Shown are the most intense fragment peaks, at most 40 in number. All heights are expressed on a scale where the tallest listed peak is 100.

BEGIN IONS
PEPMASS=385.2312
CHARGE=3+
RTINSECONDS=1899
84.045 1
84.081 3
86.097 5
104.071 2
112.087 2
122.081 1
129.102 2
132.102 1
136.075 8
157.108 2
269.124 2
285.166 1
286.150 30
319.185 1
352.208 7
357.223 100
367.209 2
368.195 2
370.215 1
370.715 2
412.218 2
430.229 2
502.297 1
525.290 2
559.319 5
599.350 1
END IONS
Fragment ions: y4 at 502.30, y5 +P at 599.35, b2 +RE at 286.15, b2-NH3 at 269.12, imm E-H2O at 84.05, imm L/I at 86.10, imm R-NH3 at 112.09
Best hit: RERIPERVV (probable)
Elemental formula: C49H88N18O14
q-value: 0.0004
Observed mass: 1152.672 Da

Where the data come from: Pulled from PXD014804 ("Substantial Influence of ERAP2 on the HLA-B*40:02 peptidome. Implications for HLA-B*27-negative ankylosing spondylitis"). The sample under study is from Homo sapiens. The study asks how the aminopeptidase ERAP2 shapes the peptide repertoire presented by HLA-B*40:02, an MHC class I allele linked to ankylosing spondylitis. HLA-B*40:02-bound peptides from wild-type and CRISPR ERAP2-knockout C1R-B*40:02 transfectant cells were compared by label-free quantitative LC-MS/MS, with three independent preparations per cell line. Recorded for this sample: strain: HMy2.C1R transfected with HLA-B*40:02; material: B lymphoblastoid cells; extract: HLA class I-bound peptides (W6/32 immunoaffinity, acid elution). These are peptides measured without any protease digest. Acquired on Q Exactive with HCD.